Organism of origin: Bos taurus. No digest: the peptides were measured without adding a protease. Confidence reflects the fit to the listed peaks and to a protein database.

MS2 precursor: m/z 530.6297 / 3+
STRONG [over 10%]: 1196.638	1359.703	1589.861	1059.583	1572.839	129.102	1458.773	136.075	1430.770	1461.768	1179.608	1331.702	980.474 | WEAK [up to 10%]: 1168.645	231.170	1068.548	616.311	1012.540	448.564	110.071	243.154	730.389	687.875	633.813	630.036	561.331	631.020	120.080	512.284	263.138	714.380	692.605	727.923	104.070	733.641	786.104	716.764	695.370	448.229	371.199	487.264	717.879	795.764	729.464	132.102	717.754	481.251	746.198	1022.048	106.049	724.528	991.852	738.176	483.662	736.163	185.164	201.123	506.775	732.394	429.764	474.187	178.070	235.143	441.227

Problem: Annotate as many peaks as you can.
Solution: 110.071: imm. H, 120.080: imm. F, 132.102: y1+, 136.075: imm. Y, 231.170: y2+, 235.143: int YV-CO, 263.138: int YV, 506.775: y9++, 687.875: y12++, 732.394: b7+, 1012.540: y9+, 1059.583: b10+, 1168.645: a11+, 1179.608: b11-NH3+, 1196.638: b11+, 1331.702: a12+, 1359.703: b12+, 1430.770: a13+, 1458.773: b13+, 1461.768: y13+, 1589.861: precursor+

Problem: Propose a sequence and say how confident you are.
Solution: KSSFKPGDVIHYVL
Reliability: confident

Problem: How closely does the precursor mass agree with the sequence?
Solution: Theoretical m/z 530.6277; mass error +3.7 ppm.

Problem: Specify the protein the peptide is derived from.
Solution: CMP-N-acetylneuraminate-poly-alpha-2,8-sialyltransferase (ST8SIA4, Q6ZXC9), residues 99 to 112.

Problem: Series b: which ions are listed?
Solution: b7, b10, b11, b12 and b13.

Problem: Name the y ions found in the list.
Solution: y1, y2, y9, y12 and y13.